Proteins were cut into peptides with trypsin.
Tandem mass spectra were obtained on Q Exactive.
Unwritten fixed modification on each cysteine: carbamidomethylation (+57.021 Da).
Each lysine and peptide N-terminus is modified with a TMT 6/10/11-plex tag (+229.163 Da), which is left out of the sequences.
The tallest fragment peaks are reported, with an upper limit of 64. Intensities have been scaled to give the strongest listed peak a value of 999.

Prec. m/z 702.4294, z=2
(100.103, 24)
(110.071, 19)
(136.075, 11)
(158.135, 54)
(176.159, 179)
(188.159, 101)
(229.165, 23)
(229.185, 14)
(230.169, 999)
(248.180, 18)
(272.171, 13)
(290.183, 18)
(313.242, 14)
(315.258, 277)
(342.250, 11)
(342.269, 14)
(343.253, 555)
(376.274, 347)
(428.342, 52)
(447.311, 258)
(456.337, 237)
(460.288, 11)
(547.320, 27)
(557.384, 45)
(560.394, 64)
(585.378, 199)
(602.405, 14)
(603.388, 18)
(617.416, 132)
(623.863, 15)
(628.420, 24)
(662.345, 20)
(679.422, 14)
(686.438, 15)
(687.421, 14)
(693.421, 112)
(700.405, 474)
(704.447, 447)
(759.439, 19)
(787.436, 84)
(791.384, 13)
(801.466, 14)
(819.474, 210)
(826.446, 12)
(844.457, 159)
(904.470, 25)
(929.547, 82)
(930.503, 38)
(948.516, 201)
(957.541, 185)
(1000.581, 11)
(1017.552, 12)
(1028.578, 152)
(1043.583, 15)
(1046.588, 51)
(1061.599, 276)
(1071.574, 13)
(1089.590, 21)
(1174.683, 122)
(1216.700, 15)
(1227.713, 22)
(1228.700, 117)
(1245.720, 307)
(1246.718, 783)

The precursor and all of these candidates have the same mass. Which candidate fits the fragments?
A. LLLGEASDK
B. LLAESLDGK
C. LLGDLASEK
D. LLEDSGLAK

D
b and y ions matched in the spectrum: 6 for A, 6 for B, 6 for C and 16 for D.

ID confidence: high
Ion assignments: 230.17 intact tag, 343.25 b1, 700.41 b4, 704.45 y5, 376.27 y1, 315.26 a1, 1061.60 y8, 447.31 y2, 456.34 b2, 819.47 y6, 948.52 y7, 585.38 b3, 957.54 b7, 844.46 b6, 1028.58 b8, 617.42 y4, 693.42 prec-H2O 2+, 787.44 b5, 929.55 a7, 560.39 y3, 428.34 a2, 557.38 a3, 930.50 y7-H2O, 759.44 a5, 686.44 y5-H2O, 1043.58 y8-H2O, 801.47 y6-H2O, 687.42 y5-NH3, 826.45 b6-H2O, 1000.58 a8